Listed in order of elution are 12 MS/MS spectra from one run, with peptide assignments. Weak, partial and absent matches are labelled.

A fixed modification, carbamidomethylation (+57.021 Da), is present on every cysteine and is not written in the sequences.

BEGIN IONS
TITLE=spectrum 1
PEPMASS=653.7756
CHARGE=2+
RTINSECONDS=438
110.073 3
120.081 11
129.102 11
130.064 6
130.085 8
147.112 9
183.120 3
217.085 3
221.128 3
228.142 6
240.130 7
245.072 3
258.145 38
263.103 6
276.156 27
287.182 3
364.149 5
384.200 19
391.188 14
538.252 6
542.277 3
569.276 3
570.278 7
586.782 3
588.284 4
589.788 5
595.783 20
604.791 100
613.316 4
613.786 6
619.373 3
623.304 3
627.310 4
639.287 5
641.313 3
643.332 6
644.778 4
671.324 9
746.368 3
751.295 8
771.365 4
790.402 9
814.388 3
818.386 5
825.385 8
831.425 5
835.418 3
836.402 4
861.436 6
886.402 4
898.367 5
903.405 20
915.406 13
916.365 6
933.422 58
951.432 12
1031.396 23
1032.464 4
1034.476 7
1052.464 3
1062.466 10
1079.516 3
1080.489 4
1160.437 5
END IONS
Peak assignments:
  120.081 immonium F
  129.102 y1-H2O
  130.085 y1-NH3
  147.112 y1
  228.142 b2
  258.145 y2-H2O
  263.103 int. FD
  276.156 y2
  287.182 a3
  364.149 int. TFD
  384.200 b4-H3PO4
  391.188 y3
  538.252 y4
  570.278 b5-H3PO4
  604.791 precursor-H3PO4++
  639.287 y5
  644.778 precursor-H2O++
  671.324 b6-H3PO4
  751.295 b6-H2O
  818.386 b7-H3PO4
  825.385 y6
  898.367 b7-H2O
  916.365 b7
  933.422 b8-H3PO4
  1031.396 b8
  1052.464 y9-H3PO4
  1062.466 b9-H3PO4
  1160.437 b9
Peptide call: RASS(ph)WTFDEK
Match confidence: medium
Other possibilities: RAS(ph)SWTFDEK (very low)
Measured neutral mass: 1305.537 Da

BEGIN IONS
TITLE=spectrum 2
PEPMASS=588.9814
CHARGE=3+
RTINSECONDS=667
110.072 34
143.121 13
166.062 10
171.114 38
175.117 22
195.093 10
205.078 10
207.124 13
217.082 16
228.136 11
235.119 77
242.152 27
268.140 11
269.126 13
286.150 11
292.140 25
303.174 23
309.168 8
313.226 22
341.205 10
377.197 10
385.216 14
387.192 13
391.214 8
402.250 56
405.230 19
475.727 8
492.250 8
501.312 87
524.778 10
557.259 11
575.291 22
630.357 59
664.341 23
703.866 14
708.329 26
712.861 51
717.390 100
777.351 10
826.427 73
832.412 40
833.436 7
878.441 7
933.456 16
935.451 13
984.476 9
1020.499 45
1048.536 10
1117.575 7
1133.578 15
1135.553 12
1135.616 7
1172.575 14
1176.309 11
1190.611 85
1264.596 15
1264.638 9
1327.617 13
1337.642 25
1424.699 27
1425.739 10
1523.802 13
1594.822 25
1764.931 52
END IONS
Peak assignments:
  110.072 immonium H
  171.114 b2
  175.117 y1
  207.124 int. PH-CO
  217.082 int. TD
  228.136 int. VQ
  235.119 int. PH
  242.152 b3
  286.150 y2-NH3
  292.140 int. PHG
  303.174 y2
  385.216 y3-NH3
  402.250 y3
  501.312 y4
  524.778 b11++
  630.357 y5
  664.341 y12++
  703.866 y13-H2O++
  712.861 y13++
  717.390 y6
  826.427 y16++
  832.412 y7
  933.456 y8
  1020.499 y9
  1048.536 b11
  1117.575 b12-H2O
  1133.578 y10
  1135.553 b12
  1172.575 y11-H2O
  1190.611 y11
  1264.596 b13
  1424.699 y13
  1523.802 y14
  1594.822 y15
  1764.931 precursor
Peptide call: LGAVPHGLSTDSEVVQR
Match confidence: high
Error: +3.3 ppm; Measured neutral mass: 1763.922 Da

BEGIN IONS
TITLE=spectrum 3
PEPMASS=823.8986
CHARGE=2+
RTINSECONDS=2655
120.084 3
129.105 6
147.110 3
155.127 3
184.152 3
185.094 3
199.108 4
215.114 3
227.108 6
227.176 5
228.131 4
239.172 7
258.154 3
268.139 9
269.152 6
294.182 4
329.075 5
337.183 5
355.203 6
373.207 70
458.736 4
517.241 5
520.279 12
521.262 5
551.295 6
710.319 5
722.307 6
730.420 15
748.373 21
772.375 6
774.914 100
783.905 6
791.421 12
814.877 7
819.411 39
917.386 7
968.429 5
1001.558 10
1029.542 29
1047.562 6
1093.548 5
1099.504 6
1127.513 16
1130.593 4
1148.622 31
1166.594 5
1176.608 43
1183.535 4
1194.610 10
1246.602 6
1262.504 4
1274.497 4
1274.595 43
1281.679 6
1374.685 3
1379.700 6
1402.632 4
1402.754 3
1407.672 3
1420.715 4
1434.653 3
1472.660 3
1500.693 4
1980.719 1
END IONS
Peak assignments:
  120.084 immonium F
  147.110 y1
  268.139 b2
  355.203 y3-H2O
  373.207 y3
  458.736 b9-H3PO4++
  520.279 y4
  551.295 b5
  730.420 y6
  748.373 b7-H3PO4
  774.914 precursor-H3PO4++
  819.411 b8-H3PO4
  917.386 b8
  1029.542 b10-H3PO4
  1127.513 b10
  1176.608 b11-H3PO4
  1183.535 y10
  1246.602 a11
  1274.595 b11
  1281.679 y12-H3PO4
  1500.693 b13
Peptide call: (pyro)-QRPVSQS(ph)APLFPEK
Match confidence: fairly high
Error: -2.4 ppm; Measured neutral mass: 1645.783 Da

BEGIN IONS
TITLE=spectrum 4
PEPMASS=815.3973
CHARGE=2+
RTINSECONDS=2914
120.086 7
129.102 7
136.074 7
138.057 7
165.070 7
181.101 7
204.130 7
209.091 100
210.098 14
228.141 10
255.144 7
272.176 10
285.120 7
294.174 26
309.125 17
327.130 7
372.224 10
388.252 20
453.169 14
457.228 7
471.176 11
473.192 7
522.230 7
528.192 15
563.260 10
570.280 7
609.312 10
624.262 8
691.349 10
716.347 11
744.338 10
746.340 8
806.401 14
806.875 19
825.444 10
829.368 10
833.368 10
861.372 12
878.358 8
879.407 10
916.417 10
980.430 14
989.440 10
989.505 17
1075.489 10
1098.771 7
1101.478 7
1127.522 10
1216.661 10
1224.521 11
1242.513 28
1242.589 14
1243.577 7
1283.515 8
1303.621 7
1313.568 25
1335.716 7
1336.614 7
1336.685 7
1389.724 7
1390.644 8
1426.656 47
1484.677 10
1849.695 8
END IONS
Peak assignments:
  129.102 y1-H2O
  204.130 y2
  309.125 b3-H2O
  327.130 b3
  388.252 y4
  453.169 b5-H2O
  471.176 b5
  624.262 b7-NH3
  806.401 precursor-H2O++
  806.875 precursor-NH3++
  861.372 b9-H2O
  879.407 b9
  980.430 b10
  989.505 y9
  1127.522 b11
  1224.521 b12-H2O
  1313.568 b13
  1426.656 b14
Peptide call: (pyro)-QSQSGGLTHTFDAIGK
Match confidence: high
Error: +0.4 ppm; Measured neutral mass: 1628.780 Da

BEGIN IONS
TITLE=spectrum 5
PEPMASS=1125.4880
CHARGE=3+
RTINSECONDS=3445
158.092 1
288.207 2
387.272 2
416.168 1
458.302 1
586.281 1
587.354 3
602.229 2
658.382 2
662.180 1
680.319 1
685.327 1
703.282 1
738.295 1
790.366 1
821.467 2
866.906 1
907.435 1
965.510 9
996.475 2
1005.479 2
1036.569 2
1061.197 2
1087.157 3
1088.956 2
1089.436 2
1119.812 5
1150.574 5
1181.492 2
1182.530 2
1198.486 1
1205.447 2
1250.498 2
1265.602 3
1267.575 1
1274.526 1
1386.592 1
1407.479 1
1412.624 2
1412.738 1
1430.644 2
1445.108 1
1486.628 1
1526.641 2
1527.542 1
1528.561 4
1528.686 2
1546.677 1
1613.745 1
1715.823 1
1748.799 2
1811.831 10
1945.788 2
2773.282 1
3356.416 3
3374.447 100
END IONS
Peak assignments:
  158.092 a2
  288.207 y2
  387.272 y3
  458.302 y4
  587.354 y5
  658.382 y6
  703.282 b7
  821.467 y7
  965.510 y9
  996.475 y19-H2O++
  1005.479 y19++
  1088.956 y20++
  1119.812 precursor-NH3+++
  1150.574 y11
  1181.492 b12-NH3
  1265.602 y12
  1267.575 b13-H3PO4
  1412.624 y13
  1613.745 y15
  1811.831 y17
  1945.788 b19-NH3
  3374.447 precursor
Peptide call: QGTEADTATHVSS(ph)PTPTSNM(ox)DNAGSYAEAVLR
Match confidence: medium
Other possibilities: QGTEADTATHVSSPT(ph)PTSNM(ox)DNAGSYAEAVLR (very low)
Measured neutral mass: 3373.442 Da

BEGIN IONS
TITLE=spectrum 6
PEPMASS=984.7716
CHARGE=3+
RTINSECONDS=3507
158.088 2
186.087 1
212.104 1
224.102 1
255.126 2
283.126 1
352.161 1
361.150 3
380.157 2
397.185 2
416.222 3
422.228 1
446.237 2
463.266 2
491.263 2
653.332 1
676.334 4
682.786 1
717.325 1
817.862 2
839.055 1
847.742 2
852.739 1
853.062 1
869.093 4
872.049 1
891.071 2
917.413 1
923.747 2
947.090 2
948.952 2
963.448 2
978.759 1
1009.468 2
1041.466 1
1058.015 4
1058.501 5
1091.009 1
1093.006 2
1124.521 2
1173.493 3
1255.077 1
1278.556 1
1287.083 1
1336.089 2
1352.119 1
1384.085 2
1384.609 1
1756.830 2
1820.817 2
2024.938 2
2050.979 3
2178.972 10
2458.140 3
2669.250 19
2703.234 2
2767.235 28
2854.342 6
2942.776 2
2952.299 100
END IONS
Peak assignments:
  186.087 b2
  212.104 int. PGG
  380.157 b5-NH3
  397.185 b5
  416.222 y4
  653.332 y7-CH4SO
  676.334 b8-H3PO4
  682.786 y14++
  717.325 y7
  817.862 y16++
  978.759 precursor-H2O+++
  1009.468 y21-CH4SO++
  1041.466 y21++
  1124.521 y23-H3PO4++
  1173.493 y23++
  1278.556 y25++
  1384.085 y28++
  1820.817 y18
  2024.938 y20
  2178.972 y22
  2458.140 y25-H3PO4
  2669.250 y28-H3PO4
  2767.235 y28
  2952.299 precursor
Peptide call: NAPGGPLS(ph)PGGFSVNRPGTGGMM(ox)PGM(ox)PGSR
Match confidence: low
Other possibilities: NAPGGPLS(ph)PGGFSVNRPGTGGM(ox)MPGM(ox)PGSR (low)
Measured neutral mass: 2951.293 Da

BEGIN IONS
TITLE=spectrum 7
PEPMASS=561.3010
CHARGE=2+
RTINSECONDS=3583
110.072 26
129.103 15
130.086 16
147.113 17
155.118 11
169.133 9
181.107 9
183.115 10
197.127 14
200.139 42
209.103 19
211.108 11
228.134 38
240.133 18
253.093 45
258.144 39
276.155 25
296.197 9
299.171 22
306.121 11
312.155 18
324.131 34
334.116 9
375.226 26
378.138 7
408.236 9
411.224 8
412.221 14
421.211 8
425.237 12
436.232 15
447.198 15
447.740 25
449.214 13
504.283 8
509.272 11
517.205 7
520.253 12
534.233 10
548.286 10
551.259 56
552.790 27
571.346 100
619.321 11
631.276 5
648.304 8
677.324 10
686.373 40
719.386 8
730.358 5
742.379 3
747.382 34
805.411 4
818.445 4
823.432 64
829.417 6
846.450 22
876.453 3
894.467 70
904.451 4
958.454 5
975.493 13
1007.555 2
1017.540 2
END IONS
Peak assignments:
  110.072 immonium H
  129.103 y1-H2O
  130.086 y1-NH3
  147.113 y1
  181.107 int. AH-CO
  200.139 a2
  209.103 int. AH
  211.108 b2-NH3
  228.134 b2
  253.093 int. HD
  258.144 y2-H2O
  276.155 y2
  296.197 int. PVV
  299.171 b3
  312.155 int. DPV
  324.131 int. AHD
  375.226 y3
  408.236 a4
  411.224 int. DPVV
  412.221 y7++
  425.237 int. PVVE
  436.232 b4
  447.740 y8++
  449.214 int. HDPV
  504.283 y9++
  534.233 b5-NH3
  551.259 b5
  552.790 precursor-NH3++
  571.346 y5
  648.304 b6
  686.373 y6
  719.386 a7
  730.358 b7-NH3
  747.382 b7
  823.432 y7
  829.417 b8-NH3
  846.450 b8
  876.453 y8-H2O
  894.467 y8
  958.454 b9-NH3
  975.493 b9
  1007.555 y9
Peptide call: NLAHDPVVEK
Match confidence: high
Error: -0.2 ppm; Measured neutral mass: 1120.587 Da

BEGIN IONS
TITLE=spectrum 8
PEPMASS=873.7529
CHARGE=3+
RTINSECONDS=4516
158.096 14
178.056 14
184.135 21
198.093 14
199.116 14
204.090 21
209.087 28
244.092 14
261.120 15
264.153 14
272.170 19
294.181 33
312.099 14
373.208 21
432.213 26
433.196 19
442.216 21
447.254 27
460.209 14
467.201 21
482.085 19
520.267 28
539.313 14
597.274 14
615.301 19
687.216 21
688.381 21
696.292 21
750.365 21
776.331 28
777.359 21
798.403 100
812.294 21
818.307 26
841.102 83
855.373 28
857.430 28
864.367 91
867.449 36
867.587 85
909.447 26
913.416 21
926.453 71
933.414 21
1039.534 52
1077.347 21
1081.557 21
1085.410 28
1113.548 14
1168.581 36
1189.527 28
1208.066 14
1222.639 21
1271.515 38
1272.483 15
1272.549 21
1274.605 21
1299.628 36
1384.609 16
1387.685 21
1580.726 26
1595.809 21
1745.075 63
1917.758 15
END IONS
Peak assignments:
  447.254 b9-H3PO4++
  520.267 y9++
  539.313 y4
  750.365 y13++
  798.403 y7
  841.102 precursor-H3PO4+++
  909.447 y8-NH3
  926.453 y8
  933.414 y16-NH3++
  1039.534 y9
  1168.581 y10
  1189.527 b11-H2O
  1222.639 b12-H3PO4
  1299.628 y11
  1580.726 b14
  1595.809 b15-H3PO4
Peptide call: LLEARPGS(ph)SESIMEIQGMAHQVR
Match confidence: low
Other possibilities: LLEARPGSS(ph)ESIMEIQGMAHQVR (very low)
Measured neutral mass: 2618.237 Da

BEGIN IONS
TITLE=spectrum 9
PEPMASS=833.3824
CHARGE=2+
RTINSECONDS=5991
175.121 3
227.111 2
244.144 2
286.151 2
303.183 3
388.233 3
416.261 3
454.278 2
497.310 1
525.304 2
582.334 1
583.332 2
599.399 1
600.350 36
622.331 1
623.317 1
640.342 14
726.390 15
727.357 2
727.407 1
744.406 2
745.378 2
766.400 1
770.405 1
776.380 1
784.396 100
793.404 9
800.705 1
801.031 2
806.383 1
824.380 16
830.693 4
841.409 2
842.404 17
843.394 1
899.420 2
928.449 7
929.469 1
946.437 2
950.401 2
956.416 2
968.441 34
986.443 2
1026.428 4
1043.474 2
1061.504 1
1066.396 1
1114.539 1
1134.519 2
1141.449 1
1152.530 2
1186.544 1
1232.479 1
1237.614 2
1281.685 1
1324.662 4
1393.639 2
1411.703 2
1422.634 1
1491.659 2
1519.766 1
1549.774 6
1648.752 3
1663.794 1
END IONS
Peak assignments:
  175.121 y1
  227.111 b2-NH3
  244.144 b2
  286.151 y2-NH3
  303.183 y2
  416.261 y3
  454.278 b4
  525.304 b5
  582.334 y5-H2O
  600.350 y5
  622.331 b6-H2O
  623.317 b6-NH3
  640.342 b6
  726.390 y7-H3PO4
  784.396 precursor-H3PO4++
  824.380 y7
  841.409 y8-H3PO4
  842.404 b8
  899.420 b9
  928.449 y9-H3PO4
  968.441 b10-H3PO4
  1026.428 y9
  1043.474 y10-H3PO4
  1141.449 y10
  1152.530 b12-H3PO4
  1232.479 b12-H2O
  1324.662 y13-H3PO4
  1411.703 y14-H3PO4
  1422.634 y13
  1491.659 b14
Peptide call: RSPLADSDGS(ph)PSLQR
Match confidence: high
Error: -1.0 ppm; Measured neutral mass: 1664.750 Da

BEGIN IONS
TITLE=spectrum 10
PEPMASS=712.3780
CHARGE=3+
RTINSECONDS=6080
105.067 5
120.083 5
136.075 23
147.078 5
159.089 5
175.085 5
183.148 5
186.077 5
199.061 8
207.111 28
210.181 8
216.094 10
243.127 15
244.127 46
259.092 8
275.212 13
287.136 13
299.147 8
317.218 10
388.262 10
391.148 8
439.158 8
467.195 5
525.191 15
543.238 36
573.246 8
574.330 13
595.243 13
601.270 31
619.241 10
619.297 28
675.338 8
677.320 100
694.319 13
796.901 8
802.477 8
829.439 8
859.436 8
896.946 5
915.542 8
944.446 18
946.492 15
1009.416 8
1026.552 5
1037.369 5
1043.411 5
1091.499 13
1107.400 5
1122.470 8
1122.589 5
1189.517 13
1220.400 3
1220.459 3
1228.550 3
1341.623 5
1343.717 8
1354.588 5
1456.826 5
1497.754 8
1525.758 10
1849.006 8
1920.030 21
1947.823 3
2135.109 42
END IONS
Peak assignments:
  136.075 immonium Y
  216.094 b2
  275.212 y2
  287.136 b3
  802.477 y7
  915.542 y8
  1343.717 y12
  1456.826 y13
  1849.006 y16
  1920.030 y17
  2135.109 precursor
Peptide call: SQAYTQLADLELAEVDIKK
Match confidence: fairly high
Error: -1.7 ppm; Measured neutral mass: 2134.112 Da

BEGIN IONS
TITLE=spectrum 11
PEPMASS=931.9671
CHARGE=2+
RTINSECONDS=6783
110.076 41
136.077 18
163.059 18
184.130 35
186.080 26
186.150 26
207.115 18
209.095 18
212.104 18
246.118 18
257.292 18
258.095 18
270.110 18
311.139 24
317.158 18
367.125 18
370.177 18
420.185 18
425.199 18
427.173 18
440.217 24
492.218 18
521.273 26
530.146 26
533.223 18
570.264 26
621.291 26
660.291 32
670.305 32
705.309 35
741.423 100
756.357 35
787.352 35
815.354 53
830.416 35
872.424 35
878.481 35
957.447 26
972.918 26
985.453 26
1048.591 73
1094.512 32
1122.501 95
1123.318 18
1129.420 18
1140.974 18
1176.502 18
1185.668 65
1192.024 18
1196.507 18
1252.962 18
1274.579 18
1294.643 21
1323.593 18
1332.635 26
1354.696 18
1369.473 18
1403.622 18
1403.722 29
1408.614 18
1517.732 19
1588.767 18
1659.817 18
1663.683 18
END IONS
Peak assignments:
  136.077 immonium Y
  207.115 a2
  660.291 b7-H2O
  741.423 y8
  787.352 a8
  815.354 b8
  830.416 b17++
  878.481 y9
  985.453 b10
  1048.591 y11
  1122.501 b11
  1185.668 y12
  1332.635 b13
  1517.732 b15
  1588.767 b16
  1659.817 b17
Peptide call: AYMSGPAHGIHPLANAAGK
Match confidence: fairly high
Error: -3.3 ppm; Measured neutral mass: 1861.920 Da

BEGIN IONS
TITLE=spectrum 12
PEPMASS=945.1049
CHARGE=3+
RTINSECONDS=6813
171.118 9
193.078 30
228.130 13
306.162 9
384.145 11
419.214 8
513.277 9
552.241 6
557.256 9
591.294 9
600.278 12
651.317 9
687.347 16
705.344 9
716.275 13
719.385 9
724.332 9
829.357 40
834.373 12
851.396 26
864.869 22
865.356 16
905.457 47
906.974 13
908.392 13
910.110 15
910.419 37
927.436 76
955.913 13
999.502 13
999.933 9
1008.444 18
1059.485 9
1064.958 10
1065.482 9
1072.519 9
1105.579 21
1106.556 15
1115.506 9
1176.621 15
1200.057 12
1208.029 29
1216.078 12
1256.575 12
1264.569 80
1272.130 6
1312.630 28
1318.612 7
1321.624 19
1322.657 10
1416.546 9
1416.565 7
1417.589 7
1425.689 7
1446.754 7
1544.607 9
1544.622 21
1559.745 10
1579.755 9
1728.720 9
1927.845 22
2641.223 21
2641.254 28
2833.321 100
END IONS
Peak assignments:
  193.078 y2
  306.162 y3
  591.294 y6
  705.344 y7
  829.357 b14++
  864.869 b15++
  905.457 y9
  908.392 b16++
  955.913 b17-H2O++
  999.933 b18-NH3++
  1008.444 b18++
  1105.579 y11
  1176.621 y12
  1208.029 b22++
  1264.569 b23++
  1272.130 b24-H3PO4++
  1416.546 b12
  1544.607 b13
  1559.745 b14-H3PO4
  1728.720 b15
  2641.223 b24
Peptide call: SAQQHTNQS(ph)PEQQLASLSLNDGLISS
Match confidence: low
Other possibilities: S(ph)AQQHTNQSPEQQLASLSLNDGLISS (very low)
Measured neutral mass: 2832.293 Da

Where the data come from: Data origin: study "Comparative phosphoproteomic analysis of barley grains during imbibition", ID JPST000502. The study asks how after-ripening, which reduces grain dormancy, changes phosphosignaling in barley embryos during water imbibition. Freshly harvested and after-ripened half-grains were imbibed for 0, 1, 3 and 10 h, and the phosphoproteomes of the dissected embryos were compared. Experimental condition: organism: Hordeum vulgare; strain: Golden Promise; material: embryo; extract: phosphopeptide enrichment (HAMMOC, titania). Cleavage enzyme: trypsin. Spectra from TripleTOF 5600.